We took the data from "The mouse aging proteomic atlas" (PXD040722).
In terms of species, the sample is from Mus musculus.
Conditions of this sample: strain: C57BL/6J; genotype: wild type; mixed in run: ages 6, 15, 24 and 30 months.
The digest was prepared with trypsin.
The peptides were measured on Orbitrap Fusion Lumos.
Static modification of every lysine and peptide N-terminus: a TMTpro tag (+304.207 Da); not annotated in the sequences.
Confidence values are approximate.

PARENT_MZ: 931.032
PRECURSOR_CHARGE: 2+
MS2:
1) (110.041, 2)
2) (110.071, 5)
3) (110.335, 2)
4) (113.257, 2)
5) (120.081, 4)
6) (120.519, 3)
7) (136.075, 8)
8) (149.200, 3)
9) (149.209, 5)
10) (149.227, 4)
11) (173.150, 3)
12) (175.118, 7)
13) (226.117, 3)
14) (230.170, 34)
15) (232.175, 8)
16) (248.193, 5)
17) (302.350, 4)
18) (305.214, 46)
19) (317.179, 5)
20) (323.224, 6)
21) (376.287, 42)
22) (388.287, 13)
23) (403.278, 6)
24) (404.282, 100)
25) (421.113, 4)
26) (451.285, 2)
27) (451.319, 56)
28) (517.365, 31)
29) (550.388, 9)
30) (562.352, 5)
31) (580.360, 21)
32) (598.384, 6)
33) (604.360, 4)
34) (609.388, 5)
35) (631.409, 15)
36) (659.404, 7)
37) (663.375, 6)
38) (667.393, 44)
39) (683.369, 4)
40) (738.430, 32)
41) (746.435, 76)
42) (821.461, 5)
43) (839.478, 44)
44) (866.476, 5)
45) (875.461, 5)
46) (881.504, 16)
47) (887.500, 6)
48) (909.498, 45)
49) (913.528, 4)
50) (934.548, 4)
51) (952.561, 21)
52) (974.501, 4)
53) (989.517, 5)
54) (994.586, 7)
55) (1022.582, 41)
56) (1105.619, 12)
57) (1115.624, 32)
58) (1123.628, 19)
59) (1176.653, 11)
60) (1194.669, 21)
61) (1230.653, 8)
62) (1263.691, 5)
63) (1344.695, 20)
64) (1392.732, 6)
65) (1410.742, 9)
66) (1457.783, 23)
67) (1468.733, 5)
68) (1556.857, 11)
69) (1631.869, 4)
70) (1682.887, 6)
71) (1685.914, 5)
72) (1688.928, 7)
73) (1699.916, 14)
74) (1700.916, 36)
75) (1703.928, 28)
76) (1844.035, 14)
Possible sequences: {"VINDYLTASEK": 0.99}
PTMs: only the fixed ones | Chemical formula: C71[13C]14H139N15[15N]4O26 | Explained intensity: 71% | Protein match: Biogenesis of lysosome-related organelles complex 1 subunit 5 (Bloc1s5, Q8R015) | Position in protein: 127-137 | Taxon: Mus musculus | Neutral mass: 1860.049 Da | Residues whose order the peaks leave open: none
Peak annotations: y1 (451.319) | y2 (580.360) | y3 (667.393) | y4 (738.430) | y5 (839.478) | y6 (952.561) | y7 (1115.624) | y8 (1230.653) | y9 (1344.695) | y10 (1457.783) | b1 (404.282) | b2 (517.365) | b3 (631.409) | b4 (746.435) | b5 (909.498) | b6 (1022.582) | b7 (1123.628) | b8 (1194.669) | b10 (1410.742) | y2-H2O (562.352) | y5-H2O (821.461) | y6-H2O (934.548) | b7-H2O (1105.619) | b8-H2O (1176.653) | b9-H2O (1263.691) | b10-H2O (1392.732) | a1 (376.287) | a5 (881.504) | a6 (994.586) | immonium Y (136.075) | intact tag (305.214)